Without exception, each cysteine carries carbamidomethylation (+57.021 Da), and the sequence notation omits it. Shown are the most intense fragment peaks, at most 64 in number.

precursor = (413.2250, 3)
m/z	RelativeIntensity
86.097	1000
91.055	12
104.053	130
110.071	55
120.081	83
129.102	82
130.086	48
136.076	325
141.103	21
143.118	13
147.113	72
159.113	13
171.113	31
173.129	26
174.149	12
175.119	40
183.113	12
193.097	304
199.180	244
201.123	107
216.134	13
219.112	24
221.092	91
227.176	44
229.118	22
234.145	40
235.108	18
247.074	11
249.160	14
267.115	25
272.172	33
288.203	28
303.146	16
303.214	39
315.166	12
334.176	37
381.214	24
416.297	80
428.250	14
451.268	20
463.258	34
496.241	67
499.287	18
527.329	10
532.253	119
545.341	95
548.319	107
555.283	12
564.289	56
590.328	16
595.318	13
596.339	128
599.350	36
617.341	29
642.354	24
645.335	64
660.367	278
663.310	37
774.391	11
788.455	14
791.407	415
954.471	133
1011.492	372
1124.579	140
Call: ILGYMDEIRK - 99%
Chemical formula: C55H92N14O16S; Calculated mass: 1236.6536 Da; Mass error: -0.4 ppm; Cleavages seen: 9 of 9; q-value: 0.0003; From protein: Trans-1,2-dihydrobenzene-1,2-diol dehydrogenase (NEMVEDRAFT_v1g172894, A7SPL2); Species: Nematostella vectensis; Neutral mass: 1236.653 Da; Order taken from the database: none
Peaks accounted for:
- immonium L/I, 86.097
- immonium M, 104.053
- y1-H2O, 129.102
- y1-NH3, 130.086
- immonium Y, 136.076
- internal LG-CO, 143.118
- y1, 147.113
- internal LG, 171.113
- internal GY-CO, 193.097
- a2, 199.180
- internal GY, 221.092
- b2, 227.176
- internal MD, 247.074
- y2, 303.214
- internal LGY, 334.176
- y3, 416.297
- y4-H2O, 527.329
- y4, 545.341
- y5-H2O, 642.354
- y5, 660.367
- y6, 791.407
- y7, 954.471
- y8, 1011.492
- y9, 1124.579

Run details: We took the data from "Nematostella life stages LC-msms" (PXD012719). The sample material stems from Nematostella vectensis. The digesting enzyme was trypsin. The mass spectrometer was Q Exactive. Fragment m/z values are singly charged equivalents where a charge could be assigned, and as recorded otherwise.